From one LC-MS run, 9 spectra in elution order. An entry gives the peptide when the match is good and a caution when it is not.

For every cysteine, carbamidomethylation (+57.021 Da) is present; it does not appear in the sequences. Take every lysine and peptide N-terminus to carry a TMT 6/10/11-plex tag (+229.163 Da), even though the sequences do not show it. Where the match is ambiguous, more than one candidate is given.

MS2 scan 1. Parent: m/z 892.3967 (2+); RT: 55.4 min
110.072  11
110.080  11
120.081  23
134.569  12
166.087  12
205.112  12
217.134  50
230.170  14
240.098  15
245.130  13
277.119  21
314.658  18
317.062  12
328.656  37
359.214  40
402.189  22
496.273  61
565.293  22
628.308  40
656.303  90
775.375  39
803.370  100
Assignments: 166.087 y1, 359.214 b1, 496.273 b2, 656.303 b3, 803.370 b4, 277.119 y2-H2O, 628.308 a3, 775.375 a4, 217.134 internal FP-CO, 245.130 internal FP, 110.072 H immonium, 120.081 F immonium, 230.170 cleaved tag
Leading candidate: EHCFPFQQGEEF, probability 85%

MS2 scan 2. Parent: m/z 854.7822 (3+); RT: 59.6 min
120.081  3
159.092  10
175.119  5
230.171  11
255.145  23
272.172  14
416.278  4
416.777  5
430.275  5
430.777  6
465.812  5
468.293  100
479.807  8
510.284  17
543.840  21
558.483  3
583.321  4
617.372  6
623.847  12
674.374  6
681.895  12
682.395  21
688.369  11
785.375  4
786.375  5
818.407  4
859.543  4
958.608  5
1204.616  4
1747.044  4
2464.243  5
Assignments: 175.119 y1, 272.172 y2, 468.293 y4, 583.321 y5, 785.375 y7, 859.543 b4, 430.275 b4^2, 958.608 b5, 479.807 b5^2, 543.840 b6^2, 617.372 b7^2, 681.895 b8^2, 255.145 y2-NH3, 120.081 F immonium, 159.092 W immonium, 230.171 cleaved tag, 430.777 b4^2 iso1, 682.395 b8^2 iso1, 786.375 y7 iso1
Leading candidate: KSGQVQFELWDSDDPVPR at M+1, probability 99%

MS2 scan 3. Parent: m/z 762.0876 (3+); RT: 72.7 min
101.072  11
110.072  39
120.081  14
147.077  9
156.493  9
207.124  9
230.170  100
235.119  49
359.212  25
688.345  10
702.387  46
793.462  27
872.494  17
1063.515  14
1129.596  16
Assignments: 359.212 b1, 702.387 b4, 872.494 b6, 1129.596 b8, 793.462 b10^2, 207.124 internal PH-CO, 235.119 internal PH, 101.072 Q immonium, 110.072 H immonium, 120.081 F immonium, 230.170 cleaved tag
Leading candidate: ELTELGEQVKPHFEGI, probability 90%

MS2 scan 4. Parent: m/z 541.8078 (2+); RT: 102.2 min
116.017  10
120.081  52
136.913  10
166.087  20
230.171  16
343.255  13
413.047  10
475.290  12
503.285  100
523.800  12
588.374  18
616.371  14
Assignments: 166.087 y1, 343.255 b1, 503.285 b2, 616.371 b3, 475.290 a2, 588.374 a3, 120.081 F immonium, 230.171 cleaved tag
Leading candidate: LCLISTF, probability 95%

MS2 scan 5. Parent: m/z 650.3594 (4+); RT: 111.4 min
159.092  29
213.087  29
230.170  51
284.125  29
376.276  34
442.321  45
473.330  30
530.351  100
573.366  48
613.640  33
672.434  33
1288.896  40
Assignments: 376.276 y1, 473.330 y2, 530.351 y3, 442.321 b2, 573.366 b3, 672.434 b4, 213.087 internal PD, 284.125 internal PDA, 230.170 cleaved tag
Leading candidate: LVMVEEDAEPDALIQALGPK at M+2, probability 80%; alternatively LVMVEEDAEPDALIQ(deam)ALGPK at M+1, probability 10%
A deamidated peptide is hard to tell from a heavier isotope of the unmodified one.

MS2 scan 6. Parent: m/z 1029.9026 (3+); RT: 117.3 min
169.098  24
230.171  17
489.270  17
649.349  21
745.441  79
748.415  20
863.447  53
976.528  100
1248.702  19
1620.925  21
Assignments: 745.441 y6, 649.349 b3, 748.415 b4, 863.447 b5, 976.528 b6, 169.098 internal AP, 230.171 cleaved tag
Leading candidate: QQYVDLISSLVGAEAPAVAAQPTGGGK at M+2, probability 60%

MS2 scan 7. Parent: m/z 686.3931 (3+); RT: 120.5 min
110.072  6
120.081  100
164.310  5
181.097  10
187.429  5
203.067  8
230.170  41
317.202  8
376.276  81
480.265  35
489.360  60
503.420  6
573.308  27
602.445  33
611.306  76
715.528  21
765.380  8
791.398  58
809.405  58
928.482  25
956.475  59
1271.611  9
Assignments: 376.276 y1, 489.360 y2, 602.445 y3, 715.528 y4, 317.202 b1, 480.265 b2, 611.306 b3, 809.405 b5, 956.475 b6, 1271.611 b9, 791.398 b5-H2O, 928.482 a6, 203.067 internal SD, 120.081 F immonium, 230.170 cleaved tag
Leading candidate: SYMPTFISDALLLK, probability 99%

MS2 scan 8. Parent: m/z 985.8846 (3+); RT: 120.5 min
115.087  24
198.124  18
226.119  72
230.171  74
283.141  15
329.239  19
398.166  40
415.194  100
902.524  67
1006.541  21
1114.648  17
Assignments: 415.194 y4, 329.239 b1, 1006.541 b8, 902.524 b13^2, 1114.648 b17^2, 398.166 y4-NH3, 198.124 internal PQ-CO, 226.119 internal PQ, 283.141 internal PQG, 230.171 cleaved tag
Leading candidate: VGAYLDSAINNVKPVLDTVLPQGN, probability 60%

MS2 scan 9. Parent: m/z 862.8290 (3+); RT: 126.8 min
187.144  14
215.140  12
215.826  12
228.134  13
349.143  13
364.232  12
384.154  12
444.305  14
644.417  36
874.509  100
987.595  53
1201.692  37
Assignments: 444.305 b2, 644.417 b4, 874.509 b6, 987.595 b7, 1201.692 b9, 187.144 internal IT-CO, 215.140 internal IT, 228.134 internal LGG
Leading candidate: ITSITELVDANTLVNTLTLGGLV, probability 60%

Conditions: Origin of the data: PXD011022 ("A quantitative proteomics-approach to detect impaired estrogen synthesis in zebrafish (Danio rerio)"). Biological source: Danio rerio. Sample details: material: liver; time: 21 days exposure. Protease for the digest: trypsin. Instrument used: Q Exactive.